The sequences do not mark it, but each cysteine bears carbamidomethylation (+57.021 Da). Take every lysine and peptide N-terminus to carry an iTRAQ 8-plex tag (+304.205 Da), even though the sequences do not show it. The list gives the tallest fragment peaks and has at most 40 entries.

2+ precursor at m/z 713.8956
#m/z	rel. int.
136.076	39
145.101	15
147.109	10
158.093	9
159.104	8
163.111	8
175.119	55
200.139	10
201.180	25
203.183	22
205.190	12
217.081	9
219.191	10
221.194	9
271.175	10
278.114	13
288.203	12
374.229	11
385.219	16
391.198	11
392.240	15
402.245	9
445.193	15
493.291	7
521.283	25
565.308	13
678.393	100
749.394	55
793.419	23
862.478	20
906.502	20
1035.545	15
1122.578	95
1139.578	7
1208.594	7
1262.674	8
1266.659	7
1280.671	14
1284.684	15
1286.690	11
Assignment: SEIDLYNIR
Probability: 99%
Chemical formula: C56[13C]7H103N16[15N]O20
Calculated monoisotopic mass: 1425.7770 Da
Error: -0.3 ppm
Cleavages seen: 8 of 8
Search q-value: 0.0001
Observed mass: 1425.777 Da
Residues the ladder does not order: none
Assignments: 175.119: y_1 | 288.203: y_2 | 402.245: y_3 | 565.308: y_4 | 678.393: y_5 | 793.419: y_6 | 906.502: y_7 | 1035.545: y_8 | 392.240: b_1 | 521.283: b_2 | 749.394: b_4 | 862.478: b_5 | 1139.578: b_7 | 158.093: y_1-NH3 | 271.175: y_2-NH3 | 385.219: y_3-NH3 | 493.291: a_2 | 278.114: internal YN | 391.198: internal LYN | 136.076: Y immonium

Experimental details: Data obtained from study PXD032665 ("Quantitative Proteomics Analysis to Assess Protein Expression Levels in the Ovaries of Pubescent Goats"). The sample derives from Capra hircus. Digest: trypsin. The instrument was Q Exactive HF.